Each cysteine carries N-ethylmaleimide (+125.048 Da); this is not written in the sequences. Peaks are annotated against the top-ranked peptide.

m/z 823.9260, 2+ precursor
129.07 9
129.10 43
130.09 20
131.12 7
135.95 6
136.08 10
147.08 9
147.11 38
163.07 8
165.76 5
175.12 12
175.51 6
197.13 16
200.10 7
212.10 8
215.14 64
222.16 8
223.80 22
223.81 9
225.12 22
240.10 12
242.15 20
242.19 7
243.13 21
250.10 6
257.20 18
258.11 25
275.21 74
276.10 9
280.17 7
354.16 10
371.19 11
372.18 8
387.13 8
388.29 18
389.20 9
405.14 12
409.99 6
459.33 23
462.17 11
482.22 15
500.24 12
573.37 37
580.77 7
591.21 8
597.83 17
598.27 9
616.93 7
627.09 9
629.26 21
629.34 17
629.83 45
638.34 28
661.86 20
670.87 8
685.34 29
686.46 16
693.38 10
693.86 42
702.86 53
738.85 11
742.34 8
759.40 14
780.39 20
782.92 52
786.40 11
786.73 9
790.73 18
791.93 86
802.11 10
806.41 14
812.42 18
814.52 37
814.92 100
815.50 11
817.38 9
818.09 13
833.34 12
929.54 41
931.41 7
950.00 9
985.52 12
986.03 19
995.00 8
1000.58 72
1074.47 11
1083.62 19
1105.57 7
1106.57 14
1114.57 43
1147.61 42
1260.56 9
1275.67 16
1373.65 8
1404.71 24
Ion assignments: 129.10 -> y(1)-H2O, 130.09 -> y(1)-NH3, 147.11 -> y(1), 215.14 -> a(2), 225.12 -> b(2)-H2O, 240.10 -> int(EQ-H2O), 242.15 -> int(QI), 242.19 -> int(IK), 243.13 -> b(2), 257.20 -> y(2)-H2O, 258.11 -> int(EQ), 275.21 -> y(2), 276.10 -> int(QM(+15.99)), 354.16 -> b(3)-H2O, 371.19 -> int(IEQ), 372.18 -> b(3), 387.13 -> int(EQM(+15.99)-H2O), 388.29 -> y(3), 405.14 -> int(EQM(+15.99)), 459.33 -> y(4), 462.17 -> int(QM(+15.99)AD), 482.22 -> b(4)-H2O, 500.24 -> b(4), 573.37 -> y(5), 629.26 -> b(5)-H2O, 629.34 -> y(11)-H2O^2, 629.83 -> y(11)-NH3^2, 638.34 -> y(11)^2, 670.87 -> y(12)-CH4SO^2, 686.46 -> y(6), 693.86 -> y(12)-H2O^2, 702.86 -> y(12)^2, 759.40 -> y(13)^2, 791.93 -> precursor-CH4SO^2, 814.52 -> y(7), 814.92 -> precursor-H2O^2, 833.34 -> b(7), 929.54 -> y(8), 1000.58 -> y(9), 1074.47 -> b(9), 1083.62 -> y(10)-CH4SO, 1147.61 -> y(10), 1275.67 -> y(11), 1404.71 -> y(12)
Top hit: EIEQM(+15.99)ADQINAIKK, probability 0.99
Modified residues: oxidation on M5
Formula: C69H119N19O25S
Calculated monoisotopic mass: 1645.8345 Da
Mass error: +1.8 ppm
Explained intensity: 67%
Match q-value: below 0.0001
Precursor neutral mass: 1645.837 Da
Residues whose order the peaks leave open: none

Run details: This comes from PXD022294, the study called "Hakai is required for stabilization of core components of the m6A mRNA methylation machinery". Biological source: Drosophila melanogaster. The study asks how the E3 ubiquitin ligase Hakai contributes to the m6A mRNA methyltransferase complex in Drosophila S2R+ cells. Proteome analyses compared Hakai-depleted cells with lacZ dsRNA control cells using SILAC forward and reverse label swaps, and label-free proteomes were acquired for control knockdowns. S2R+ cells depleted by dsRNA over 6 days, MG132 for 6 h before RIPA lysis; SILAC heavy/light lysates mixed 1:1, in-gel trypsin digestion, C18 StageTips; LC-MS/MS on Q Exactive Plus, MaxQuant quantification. Proteolysis: trypsin. Fragmentation by HCD; spectra measured on Q Exactive Plus.